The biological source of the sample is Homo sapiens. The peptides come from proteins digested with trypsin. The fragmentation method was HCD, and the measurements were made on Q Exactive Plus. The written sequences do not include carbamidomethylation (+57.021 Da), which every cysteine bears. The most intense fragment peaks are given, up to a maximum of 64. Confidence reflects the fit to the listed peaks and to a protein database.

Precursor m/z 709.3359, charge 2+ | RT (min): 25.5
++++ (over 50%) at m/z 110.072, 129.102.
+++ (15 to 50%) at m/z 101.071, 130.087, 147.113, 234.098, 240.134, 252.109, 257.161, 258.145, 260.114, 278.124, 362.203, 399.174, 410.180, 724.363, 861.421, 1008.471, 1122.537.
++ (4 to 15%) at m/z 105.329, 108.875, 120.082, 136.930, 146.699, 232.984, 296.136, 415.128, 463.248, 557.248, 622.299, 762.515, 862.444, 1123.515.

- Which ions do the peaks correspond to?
  147.113: y1
362.203: y3
463.248: y4
724.363: y6
861.421: y7
1122.537: y9
296.136: b3
410.180: b4
557.248: b5
129.102: y1-H2O
130.087: y1-NH3
257.161: y2-H2O
258.145: y2-NH3
278.124: b3-H2O
252.109: HN internal
101.071: imm. Q
110.072: imm. H
120.082: imm. F

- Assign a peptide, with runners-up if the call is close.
  GTHNFHNFTSQK, near certain

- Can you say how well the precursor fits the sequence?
  The theoretical value, m/z 709.3340, yields a relative error of +2.7 ppm.

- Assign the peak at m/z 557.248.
  Ion: b5. m/z: 557.248. Corresponds to the first 5 residues (GTHNF), charge 1+.

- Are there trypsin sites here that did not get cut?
  None were missed.